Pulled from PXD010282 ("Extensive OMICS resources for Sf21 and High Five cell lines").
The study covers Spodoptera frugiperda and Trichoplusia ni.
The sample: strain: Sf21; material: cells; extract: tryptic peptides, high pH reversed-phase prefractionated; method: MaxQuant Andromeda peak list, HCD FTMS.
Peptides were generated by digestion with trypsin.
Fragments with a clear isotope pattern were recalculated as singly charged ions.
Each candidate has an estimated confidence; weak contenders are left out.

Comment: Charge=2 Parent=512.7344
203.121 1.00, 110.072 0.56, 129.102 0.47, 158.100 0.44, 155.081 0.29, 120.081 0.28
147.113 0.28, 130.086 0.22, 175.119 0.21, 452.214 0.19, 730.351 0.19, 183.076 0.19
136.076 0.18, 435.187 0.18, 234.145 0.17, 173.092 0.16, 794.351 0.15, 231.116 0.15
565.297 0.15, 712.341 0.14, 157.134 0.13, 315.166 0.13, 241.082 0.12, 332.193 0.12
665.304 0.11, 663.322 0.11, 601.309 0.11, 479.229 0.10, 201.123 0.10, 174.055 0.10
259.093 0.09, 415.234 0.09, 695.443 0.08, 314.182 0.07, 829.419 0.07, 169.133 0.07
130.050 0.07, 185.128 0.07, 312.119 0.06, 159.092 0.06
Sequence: MVEWM[Oxidation]QGK - 0.99
Molecular formula: C44H69N11O13S2
Calculated monoisotopic mass: 1023.4518 Da
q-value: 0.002
Marked peaks: y1-18 = 129.102, y1-17 = 130.086, y1 = 147.113, imm. W = 159.092, a2 = 203.121, b2 = 231.116, y3-18 = 314.182, y3-17 = 315.166, y3 = 332.193, y4 = 479.229, y5-64 = 601.309, y5 = 665.304, y6-64 = 730.351, y6 = 794.351, y7-64 = 829.419